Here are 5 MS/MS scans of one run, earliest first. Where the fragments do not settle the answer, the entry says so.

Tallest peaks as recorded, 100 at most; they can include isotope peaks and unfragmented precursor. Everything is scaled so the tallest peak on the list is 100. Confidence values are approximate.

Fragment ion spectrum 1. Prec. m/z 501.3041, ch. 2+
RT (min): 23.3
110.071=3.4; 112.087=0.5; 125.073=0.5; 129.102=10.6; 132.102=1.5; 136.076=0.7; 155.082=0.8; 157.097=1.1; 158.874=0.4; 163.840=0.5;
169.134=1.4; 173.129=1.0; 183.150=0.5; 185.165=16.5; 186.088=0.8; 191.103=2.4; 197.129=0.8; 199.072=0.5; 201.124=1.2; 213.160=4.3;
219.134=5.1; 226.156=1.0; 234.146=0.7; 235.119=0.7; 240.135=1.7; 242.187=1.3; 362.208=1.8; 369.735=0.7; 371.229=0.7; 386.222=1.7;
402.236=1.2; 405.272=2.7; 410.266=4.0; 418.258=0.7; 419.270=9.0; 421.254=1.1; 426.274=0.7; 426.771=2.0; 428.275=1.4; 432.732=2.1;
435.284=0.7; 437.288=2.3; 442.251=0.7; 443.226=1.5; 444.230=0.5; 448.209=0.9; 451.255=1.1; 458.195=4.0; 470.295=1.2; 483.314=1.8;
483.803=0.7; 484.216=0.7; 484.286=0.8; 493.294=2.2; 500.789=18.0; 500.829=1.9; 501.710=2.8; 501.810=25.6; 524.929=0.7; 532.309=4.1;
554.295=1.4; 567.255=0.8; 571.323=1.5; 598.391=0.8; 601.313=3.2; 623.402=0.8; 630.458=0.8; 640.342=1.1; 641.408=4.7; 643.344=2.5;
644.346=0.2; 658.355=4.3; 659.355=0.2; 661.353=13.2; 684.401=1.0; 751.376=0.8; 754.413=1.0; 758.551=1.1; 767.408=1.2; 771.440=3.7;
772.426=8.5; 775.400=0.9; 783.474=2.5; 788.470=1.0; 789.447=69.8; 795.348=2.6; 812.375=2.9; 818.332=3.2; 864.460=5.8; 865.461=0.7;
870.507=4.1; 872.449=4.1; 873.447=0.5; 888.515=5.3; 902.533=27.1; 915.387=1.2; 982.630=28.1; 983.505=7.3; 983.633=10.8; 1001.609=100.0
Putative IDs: {"VLKEKGQSL": "almost certain, 99%"}
Calculated mass: 1000.5917 Da
Intensity explained: 35%
Source protein: TATA box-binding protein-associated factor RNA polymerase I subunit B (TAF1B, Q53T94)
Species: Homo sapiens
Observed mass: 1000.594 Da
Order taken from the database: G6-Q7
Annotation: 132.102 (y1); 219.134 (y2); 532.309 (y5); 661.353 (y6); 789.447 (y7); 902.533 (y8); 213.160 (b2); 470.295 (b4); 598.391 (b5); 783.474 (b7); 870.507 (b8); 201.124 (y2-H2O); 643.344 (y6-H2O); 771.440 (y7-H2O); 772.426 (y7-NH3); 386.222 (y7-H2O++); 185.165 (a2); 186.088 (GQ internal); 242.187 (LK internal); 371.229 (LKE internal); 443.226 (EKGQ internal); 444.230 (EKGQ internal isotope); 644.346 (y6-H2O isotope)

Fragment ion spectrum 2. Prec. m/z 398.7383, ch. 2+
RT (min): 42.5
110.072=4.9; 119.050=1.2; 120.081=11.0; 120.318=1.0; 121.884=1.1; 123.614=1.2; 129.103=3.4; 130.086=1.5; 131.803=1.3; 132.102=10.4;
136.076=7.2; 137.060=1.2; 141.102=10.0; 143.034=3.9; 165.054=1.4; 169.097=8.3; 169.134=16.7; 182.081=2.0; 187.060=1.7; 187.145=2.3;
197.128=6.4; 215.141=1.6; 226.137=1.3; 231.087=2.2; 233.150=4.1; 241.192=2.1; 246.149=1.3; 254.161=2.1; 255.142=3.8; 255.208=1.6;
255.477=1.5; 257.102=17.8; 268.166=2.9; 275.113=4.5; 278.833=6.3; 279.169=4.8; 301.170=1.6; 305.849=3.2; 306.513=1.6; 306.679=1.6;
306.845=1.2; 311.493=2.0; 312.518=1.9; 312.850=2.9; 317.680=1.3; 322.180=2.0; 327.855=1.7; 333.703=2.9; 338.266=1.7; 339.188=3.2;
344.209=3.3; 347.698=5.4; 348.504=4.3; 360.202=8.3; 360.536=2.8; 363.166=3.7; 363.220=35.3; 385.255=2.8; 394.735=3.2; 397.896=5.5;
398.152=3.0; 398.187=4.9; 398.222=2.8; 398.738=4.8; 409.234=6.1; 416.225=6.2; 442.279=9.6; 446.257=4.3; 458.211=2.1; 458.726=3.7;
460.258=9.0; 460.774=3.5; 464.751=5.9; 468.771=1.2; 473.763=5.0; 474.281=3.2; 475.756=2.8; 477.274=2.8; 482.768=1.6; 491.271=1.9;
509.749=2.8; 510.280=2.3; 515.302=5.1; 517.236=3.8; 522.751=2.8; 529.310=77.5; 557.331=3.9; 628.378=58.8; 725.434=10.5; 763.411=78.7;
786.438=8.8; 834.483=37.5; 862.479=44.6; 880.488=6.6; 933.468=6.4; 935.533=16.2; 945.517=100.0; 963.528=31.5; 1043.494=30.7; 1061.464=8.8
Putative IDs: {"APVSGPRL": "almost certain, 99%"}
Calculated mass: 795.4603 Da
Intensity explained: 26%
Source protein: Protein LTV1 homolog (LTV1, Q96GA3)
Species: Homo sapiens
Observed mass: 795.462 Da
Order taken from the database: P6-R7
Annotation: 132.102 (y1); 385.255 (y3); 442.279 (y4); 529.310 (y5); 628.378 (y6); 725.434 (y7); 363.220 (y7++); 169.097 (b2); 268.166 (b3); 141.102 (a2); 398.738 (parent++)

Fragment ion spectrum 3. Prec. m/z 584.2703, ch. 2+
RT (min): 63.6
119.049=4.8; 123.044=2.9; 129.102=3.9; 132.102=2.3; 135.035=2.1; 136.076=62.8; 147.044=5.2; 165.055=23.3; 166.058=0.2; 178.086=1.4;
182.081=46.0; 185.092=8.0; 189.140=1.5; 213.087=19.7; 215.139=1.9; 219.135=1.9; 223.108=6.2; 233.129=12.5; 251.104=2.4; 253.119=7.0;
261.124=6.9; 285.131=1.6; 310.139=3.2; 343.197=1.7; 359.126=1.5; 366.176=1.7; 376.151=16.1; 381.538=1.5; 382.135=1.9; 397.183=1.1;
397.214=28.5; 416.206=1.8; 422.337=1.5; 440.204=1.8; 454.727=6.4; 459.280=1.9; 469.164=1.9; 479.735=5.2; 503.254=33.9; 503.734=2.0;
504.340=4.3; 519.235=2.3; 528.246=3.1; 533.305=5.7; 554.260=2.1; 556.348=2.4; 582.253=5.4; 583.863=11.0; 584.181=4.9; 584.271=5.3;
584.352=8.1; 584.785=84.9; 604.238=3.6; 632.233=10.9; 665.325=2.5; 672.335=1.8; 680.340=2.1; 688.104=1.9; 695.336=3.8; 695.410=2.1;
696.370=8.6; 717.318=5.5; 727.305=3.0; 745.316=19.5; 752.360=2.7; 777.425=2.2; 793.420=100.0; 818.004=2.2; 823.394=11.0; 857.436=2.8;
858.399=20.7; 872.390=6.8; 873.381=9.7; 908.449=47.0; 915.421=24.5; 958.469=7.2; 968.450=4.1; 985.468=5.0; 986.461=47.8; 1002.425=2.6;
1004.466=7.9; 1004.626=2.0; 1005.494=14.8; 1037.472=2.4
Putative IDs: {"YSEDHIIGAY": "almost certain, 98%"}
Calculated mass: 1166.5244 Da
Intensity explained: 34%
Source protein: Interferon-induced protein 44 (IFI44, Q8TCB0)
Species: Homo sapiens
Observed mass: 1166.526 Da
Order taken from the database: E3-H5
Annotation: 182.081 (y1); 253.119 (y2); 310.139 (y3); 1004.466 (y9); 251.104 (b2); 632.233 (b5); 745.316 (b6); 858.399 (b7); 915.421 (b8); 986.461 (b9); 727.305 (b6-H2O); 968.450 (b9-H2O); 223.108 (a2); 604.238 (a5); 717.318 (a6); 958.469 (a9); 584.271 (parent++); 366.176 (DHI internal); 382.135 (EDH internal); 136.076 (imm(Y))
Likely also present: YPDPYSRASL (2+, m/z 584.79): 132.102 (y1); 219.135 (y2); 261.124 (b2); 376.151 (b3); 533.305 (y5); 696.370 (y6); 793.420 (y7); 908.449 (y8); 1005.494 (y9); 1037.472 (b9)

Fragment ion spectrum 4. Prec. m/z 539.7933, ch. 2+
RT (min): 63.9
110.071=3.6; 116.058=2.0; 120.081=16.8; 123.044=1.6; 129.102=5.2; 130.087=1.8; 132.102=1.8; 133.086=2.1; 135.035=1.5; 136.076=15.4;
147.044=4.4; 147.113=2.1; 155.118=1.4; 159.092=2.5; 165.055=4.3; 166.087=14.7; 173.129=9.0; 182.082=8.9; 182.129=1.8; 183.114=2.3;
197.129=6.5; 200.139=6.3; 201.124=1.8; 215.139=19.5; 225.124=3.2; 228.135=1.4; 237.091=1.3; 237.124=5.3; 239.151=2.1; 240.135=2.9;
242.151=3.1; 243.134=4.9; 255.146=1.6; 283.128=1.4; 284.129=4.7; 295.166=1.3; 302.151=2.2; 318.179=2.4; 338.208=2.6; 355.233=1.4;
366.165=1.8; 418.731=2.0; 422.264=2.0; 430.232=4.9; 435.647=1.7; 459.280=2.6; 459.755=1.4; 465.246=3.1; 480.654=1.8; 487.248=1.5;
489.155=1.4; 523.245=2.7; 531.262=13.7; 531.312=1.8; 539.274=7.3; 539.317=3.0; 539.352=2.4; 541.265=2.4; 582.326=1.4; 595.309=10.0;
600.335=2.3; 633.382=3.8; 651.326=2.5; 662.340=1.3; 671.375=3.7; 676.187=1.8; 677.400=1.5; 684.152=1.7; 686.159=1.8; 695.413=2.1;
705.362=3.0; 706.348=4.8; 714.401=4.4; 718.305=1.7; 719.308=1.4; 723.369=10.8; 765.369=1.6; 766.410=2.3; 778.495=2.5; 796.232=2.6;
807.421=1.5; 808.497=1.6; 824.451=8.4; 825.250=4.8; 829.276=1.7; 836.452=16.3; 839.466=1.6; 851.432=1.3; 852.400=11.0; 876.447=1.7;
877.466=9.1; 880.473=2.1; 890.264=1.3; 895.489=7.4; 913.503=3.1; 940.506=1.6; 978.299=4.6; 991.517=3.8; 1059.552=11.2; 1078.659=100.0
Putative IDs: {"ELLQKTEAF": "almost certain, 99%"}
Calculated mass: 1077.5706 Da
Intensity explained: 29%
Source protein: General vesicular transport factor p115 (USO1, O60763)
Species: Homo sapiens
Observed mass: 1077.572 Da
Order taken from the database: E1-L2, K5-T6
Annotation: 166.087 (y1); 237.124 (y2); 366.165 (y3); 595.309 (y5); 723.369 (y6); 836.452 (y7); 418.731 (y7++); 243.134 (b2); 913.503 (b8); 705.362 (y6-H2O); 706.348 (y6-NH3); 225.124 (b2-H2O); 338.208 (b3-H2O); 695.413 (b6-H2O); 824.451 (b7-H2O); 895.489 (b8-H2O); 215.139 (a2); 355.233 (LLQ internal); 430.232 (KTEA internal); 487.248 (QKTE internal); 120.081 (imm(F))

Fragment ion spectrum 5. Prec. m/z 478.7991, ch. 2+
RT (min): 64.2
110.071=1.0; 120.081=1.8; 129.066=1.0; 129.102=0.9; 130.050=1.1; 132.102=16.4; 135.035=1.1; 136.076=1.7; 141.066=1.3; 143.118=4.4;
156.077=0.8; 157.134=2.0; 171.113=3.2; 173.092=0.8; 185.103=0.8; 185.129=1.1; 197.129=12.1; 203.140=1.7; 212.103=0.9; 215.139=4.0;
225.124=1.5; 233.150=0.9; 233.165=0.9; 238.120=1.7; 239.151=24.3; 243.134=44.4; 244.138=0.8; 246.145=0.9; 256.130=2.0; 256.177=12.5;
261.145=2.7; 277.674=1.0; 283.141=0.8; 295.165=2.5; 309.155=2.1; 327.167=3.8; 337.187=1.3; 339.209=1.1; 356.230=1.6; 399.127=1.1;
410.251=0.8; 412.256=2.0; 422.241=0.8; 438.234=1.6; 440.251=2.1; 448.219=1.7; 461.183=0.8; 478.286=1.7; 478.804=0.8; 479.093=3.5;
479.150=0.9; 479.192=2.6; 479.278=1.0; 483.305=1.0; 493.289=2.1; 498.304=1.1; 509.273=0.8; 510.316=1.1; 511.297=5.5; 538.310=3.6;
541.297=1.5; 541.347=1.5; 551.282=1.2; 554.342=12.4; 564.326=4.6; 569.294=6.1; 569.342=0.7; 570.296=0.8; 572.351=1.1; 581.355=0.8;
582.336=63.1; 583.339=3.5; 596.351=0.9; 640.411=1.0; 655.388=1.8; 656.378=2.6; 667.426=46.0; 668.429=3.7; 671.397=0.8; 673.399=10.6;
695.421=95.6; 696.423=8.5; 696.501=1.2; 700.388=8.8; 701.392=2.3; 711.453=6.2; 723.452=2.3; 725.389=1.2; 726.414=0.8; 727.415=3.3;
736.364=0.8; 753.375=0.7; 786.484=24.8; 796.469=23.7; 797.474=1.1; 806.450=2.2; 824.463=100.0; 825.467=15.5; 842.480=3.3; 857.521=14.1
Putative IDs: {"VAITRVANL": "more likely than not, 80%", "VAIRTIGNI": "less likely, 5%"}
Another sequence also explains some of the peaks.
Observed mass: 955.584 Da
Annotation (top candidate): 132.102 (y1); 246.145 (y2); 572.351 (y5); 673.399 (y6); 786.484 (y7); 857.521 (y8); 171.113 (b2); 541.347 (b5); 640.411 (b6); 711.453 (b7); 356.230 (b7++); 655.388 (y6-H2O); 656.378 (y6-NH3); 143.118 (a2)

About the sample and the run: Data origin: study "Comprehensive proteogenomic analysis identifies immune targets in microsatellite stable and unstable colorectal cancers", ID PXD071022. The sample material stems from Homo sapiens. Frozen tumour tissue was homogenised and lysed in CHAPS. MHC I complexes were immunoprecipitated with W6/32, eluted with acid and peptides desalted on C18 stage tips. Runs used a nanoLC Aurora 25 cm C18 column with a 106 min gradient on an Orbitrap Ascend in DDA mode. Experimental condition: material: primary tumor tissue (colon); clinical group: colorectal adenocarcinoma; extract: HLA class I peptides (W6/32 immunoprecipitation). A protease was not used on the sample before the peptides were measured. The experiment used Orbitrap Ascend as its mass spectrometer.